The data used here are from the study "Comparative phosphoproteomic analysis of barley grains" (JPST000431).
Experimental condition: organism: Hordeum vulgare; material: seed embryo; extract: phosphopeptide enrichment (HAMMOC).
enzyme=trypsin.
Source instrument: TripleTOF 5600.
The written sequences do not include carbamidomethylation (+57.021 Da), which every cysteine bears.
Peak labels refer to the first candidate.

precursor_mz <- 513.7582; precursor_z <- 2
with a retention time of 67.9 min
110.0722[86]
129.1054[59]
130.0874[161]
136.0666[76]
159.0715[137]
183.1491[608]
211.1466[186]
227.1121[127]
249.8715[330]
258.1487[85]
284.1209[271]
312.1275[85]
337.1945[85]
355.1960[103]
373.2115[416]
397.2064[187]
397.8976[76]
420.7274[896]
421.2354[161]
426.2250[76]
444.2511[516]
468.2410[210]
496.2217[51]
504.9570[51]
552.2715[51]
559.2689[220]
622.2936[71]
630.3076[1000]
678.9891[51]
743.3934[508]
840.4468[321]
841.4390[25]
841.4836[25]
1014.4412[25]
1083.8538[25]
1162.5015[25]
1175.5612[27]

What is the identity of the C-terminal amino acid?
It is lysine (K).

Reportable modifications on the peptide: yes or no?
The answer is no.

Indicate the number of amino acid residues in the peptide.
Residues: 10.

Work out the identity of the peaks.
373.2115 (y3 +PEK), 444.2511 (y4 +A), 559.2689 (y5 +D), 630.3076 (y6 +A), 743.3934 (y7 +I), 840.4468 (y8 +P), 420.7274 (y8²⁺), 284.1209 (b3 +DAP), 397.2064 (b4 +I), 468.2410 (b5 +A), 130.0874 (y1-NH3), 258.1487 (y2-H2O), 355.1960 (y3-H2O)

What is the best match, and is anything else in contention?
DAPIADAPEK
Confidence: firm